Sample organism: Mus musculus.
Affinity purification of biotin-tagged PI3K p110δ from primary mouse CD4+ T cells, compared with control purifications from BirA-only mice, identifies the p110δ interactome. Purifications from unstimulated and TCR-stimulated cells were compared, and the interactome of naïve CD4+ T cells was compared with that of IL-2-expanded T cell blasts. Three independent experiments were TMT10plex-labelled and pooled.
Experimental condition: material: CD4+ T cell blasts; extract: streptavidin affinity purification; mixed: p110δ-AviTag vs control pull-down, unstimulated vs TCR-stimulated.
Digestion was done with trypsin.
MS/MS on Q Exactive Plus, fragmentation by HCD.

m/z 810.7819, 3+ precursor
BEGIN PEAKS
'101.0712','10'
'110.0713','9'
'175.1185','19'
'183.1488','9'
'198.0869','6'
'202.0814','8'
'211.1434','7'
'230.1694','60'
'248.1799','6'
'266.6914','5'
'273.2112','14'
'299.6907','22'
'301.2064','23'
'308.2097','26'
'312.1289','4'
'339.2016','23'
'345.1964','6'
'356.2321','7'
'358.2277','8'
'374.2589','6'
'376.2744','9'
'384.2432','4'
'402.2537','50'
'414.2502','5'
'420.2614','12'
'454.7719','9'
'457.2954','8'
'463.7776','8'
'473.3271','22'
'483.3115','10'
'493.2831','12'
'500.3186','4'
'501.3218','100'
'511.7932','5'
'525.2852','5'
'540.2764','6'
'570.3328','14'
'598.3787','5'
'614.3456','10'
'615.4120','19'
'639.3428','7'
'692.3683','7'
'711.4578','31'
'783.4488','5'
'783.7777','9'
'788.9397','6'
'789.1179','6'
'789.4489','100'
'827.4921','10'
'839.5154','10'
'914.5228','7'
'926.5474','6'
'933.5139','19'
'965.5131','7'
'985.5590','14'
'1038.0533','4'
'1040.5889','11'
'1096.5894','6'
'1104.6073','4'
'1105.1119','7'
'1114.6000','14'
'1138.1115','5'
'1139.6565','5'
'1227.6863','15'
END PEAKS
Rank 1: [TMT6plex]-ATVPLQSNVIEASPDM[Oxidation]K[TMT6plex]R
Conf.: 0.99
Alternative assignments: none close
Intensity explained: 71%
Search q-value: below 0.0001
Source protein: DnaJ heat shock protein family (Hsp40) member C13 (Dnajc13, D4AFX7)
Position in protein: 958-975
Organism: Mus musculus
Neutral mass: 2429.324 Da
Fragment ions:
* 101.0712 = Imm-Q
* 175.1185 = y1
* 230.1694 = intact tag
* 266.6914 = y2++
* 273.2112 = a1
* 301.2064 = b1
* 339.2016 = internal PLQ
* 374.2589 = a2
* 384.2432 = b2-H2O
* 402.2537 = b2
* 473.3271 = a3
* 483.3115 = b3-H2O
* 493.2831 = y7-CH4SO++
* 501.3218 = b3
* 525.2852 = y7++
* 540.2764 = internal PLQSN
* 598.3787 = b4
* 615.4120 = y3-CH4SO
* 639.3428 = internal PLQSNV
* 711.4578 = b5
* 789.4489 = p-CH4SO+++
* 827.4921 = y5-CH4SO
* 839.5154 = b6
* 914.5228 = y6-CH4SO
* 926.5474 = b7
* 933.5139 = y15-CH4SO++
* 965.5131 = y15++
* 985.5590 = y7-CH4SO
* 1040.5889 = b8
* 1114.6000 = y8-CH4SO
* 1139.6565 = b9
* 1227.6863 = y9-CH4SO